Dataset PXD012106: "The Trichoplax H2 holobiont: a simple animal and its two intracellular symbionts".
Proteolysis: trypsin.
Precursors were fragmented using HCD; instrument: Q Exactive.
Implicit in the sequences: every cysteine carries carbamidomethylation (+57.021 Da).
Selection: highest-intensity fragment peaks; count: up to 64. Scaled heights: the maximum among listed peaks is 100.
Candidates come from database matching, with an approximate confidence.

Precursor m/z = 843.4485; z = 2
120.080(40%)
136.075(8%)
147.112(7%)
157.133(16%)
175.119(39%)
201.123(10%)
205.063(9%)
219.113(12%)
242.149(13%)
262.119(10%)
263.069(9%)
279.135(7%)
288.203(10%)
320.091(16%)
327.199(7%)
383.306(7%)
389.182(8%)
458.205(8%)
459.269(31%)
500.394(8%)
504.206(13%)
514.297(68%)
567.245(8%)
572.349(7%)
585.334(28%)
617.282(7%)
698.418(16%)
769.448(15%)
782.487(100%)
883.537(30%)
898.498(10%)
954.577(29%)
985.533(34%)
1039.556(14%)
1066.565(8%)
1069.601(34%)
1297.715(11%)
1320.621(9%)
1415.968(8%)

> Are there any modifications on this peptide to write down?
Yes, the peptide carries oxidation on M4.

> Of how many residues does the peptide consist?
16 residues long.

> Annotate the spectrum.
y1 +R (175.12), y2 +I (288.20), y4 +GN (459.27), y5 +L (572.35), y7 +PI (782.49), y8 +T (883.54), y9 +A (954.58), y10 +D (1069.60), y12 +DL (1297.72), b3 +AIG (242.15), b4 +M[Oxidation] (389.18), b5 +D (504.21), a2 (157.13), GM[Oxidation] internal (205.06), M[Oxidation]D internal (263.07), GM[Oxidation]D internal (320.09)

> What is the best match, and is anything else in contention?
AIGM[Oxidation]DLDATPILGNIR (confidence 0.99)

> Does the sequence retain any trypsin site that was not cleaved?
No missed sites.